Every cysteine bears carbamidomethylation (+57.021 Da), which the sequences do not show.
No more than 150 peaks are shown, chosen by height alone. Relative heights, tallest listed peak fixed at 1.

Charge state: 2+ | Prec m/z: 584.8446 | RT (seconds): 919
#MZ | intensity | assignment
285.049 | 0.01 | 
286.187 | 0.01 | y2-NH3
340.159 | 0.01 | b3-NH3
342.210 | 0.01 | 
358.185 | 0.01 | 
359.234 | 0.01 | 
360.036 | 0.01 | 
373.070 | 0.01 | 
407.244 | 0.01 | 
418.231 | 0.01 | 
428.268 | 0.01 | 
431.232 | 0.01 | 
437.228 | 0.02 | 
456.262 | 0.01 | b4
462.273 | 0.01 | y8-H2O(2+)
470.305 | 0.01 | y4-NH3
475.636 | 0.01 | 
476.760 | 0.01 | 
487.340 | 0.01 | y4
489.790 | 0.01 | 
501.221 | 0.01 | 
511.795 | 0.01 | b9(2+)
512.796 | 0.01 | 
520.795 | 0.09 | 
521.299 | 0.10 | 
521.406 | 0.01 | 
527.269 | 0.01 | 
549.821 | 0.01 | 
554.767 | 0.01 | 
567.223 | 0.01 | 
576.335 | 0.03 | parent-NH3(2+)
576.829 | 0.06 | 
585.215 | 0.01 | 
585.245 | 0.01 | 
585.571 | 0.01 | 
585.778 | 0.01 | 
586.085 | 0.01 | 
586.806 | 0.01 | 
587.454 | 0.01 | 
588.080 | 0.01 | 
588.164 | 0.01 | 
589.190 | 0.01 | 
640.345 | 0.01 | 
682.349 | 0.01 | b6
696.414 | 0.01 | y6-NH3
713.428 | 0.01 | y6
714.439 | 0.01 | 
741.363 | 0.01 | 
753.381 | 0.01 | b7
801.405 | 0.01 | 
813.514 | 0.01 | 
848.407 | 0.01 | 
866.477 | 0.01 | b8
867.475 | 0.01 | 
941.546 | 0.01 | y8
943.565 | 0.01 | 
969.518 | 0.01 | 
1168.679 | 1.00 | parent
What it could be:
* AREVPEAIRK	tentative
Neutral mass: 1167.675 Da

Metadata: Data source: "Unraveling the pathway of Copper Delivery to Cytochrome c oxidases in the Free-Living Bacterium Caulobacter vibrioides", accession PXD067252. Material from Caulobacter vibrioides NA1000 was analysed. Sample conditions: strain: NA1000; material: whole cells. Enzymatic digestion was performed using trypsin. Run on timsTOF Pro.